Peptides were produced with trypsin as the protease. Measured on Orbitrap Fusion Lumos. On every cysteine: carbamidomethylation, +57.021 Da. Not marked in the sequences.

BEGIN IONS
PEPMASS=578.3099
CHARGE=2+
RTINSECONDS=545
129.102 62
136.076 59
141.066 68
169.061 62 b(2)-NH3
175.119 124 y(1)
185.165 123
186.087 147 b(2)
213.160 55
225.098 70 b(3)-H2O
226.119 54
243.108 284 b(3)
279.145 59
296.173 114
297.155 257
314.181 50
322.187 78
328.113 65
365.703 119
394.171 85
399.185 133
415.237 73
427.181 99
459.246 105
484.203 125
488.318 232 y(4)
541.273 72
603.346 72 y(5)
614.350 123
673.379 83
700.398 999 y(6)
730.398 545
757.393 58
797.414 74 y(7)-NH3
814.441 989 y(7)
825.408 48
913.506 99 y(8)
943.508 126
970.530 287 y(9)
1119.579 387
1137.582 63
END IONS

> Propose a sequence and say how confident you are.
ANGVNPDSLLR (near certain, 99%)